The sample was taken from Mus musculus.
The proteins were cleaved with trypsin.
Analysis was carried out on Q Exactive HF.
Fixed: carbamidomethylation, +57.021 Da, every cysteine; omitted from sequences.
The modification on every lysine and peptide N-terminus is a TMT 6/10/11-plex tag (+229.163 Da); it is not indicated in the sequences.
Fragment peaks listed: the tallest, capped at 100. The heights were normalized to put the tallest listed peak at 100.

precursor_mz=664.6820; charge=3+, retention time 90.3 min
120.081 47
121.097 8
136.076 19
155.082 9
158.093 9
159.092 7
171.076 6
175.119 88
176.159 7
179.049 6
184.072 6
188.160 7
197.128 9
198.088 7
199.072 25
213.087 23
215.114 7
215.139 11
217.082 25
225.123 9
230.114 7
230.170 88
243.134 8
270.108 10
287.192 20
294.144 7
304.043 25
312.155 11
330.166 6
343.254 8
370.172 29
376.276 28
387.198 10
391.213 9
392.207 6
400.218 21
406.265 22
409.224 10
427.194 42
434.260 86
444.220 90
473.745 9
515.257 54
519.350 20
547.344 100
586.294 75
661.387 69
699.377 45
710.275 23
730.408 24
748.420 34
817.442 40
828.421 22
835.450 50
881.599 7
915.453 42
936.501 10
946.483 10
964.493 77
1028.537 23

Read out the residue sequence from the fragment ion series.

In neutral form, the 3+ precursor at m/z 664.6820 has a mass of 1991.024 Da.

y ladder, starting at 19.018 for water plus a proton, read from the C-terminus:
y1 175.119: +156.101 = R
y3 387.198: +212.079 = possibly D + P (order not shown)
y4 444.220: +57.022 = G
y5 515.257: +71.037 = A
y6 586.294: +71.037 = A
y7 699.377: +113.083 = L/I
y8 828.421: +129.044 = E
y9 915.453: +87.032 = S
y10 1028.537: +113.084 = L/I
Interval from the last y ion to the full peptide (MH+): 963.49 = an open gap

b series, read from the N-terminus, starting from a proton (1.007):
b1 287.192: +286.185 = G with the terminal +229.16
b2 434.260: +147.068 = F
b3 547.344: +113.084 = L/I
b4 661.387: +114.043 = N
b5 748.420: +87.033 = S
b6 835.450: +87.030 = S
b7 964.493: +129.043 = E

These steps get as far as GFLNSSELSELAAG{212.079}R, leaving the gaps open. Leu and Ile weigh the same, so both are written L.

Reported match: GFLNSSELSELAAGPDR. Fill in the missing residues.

The gap of 212.079 is PD, calculated 212.080.
Its calculated mass is 1991.016 Da, and the precursor gives 1991.024.

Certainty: high
Fragment annotation:
immonium F 120.081
GP internal 155.082
y1-NH3 158.093
y1 175.119
SE-H2O internal 199.072
PD internal 213.087
EL-CO internal 215.139
SE internal 217.082
EL-H2O internal 225.123
whole tag 230.170
EL internal 243.134
GPD internal 270.108
b1 287.192
SEL-H2O internal 312.155
SEL internal 330.166
y3-NH3 370.172
y3 387.198
a2 406.265
y4-NH3 427.194
b2 434.260
y4 444.220
y5 515.257
a3 519.350
b3 547.344
y6 586.294
b4 661.387
y7 699.377
b5-H2O 730.408
b5 748.420
b6-H2O 817.442
y8 828.421
b6 835.450
y9 915.453
a7 936.501
b7-H2O 946.483
b7 964.493
y10 1028.537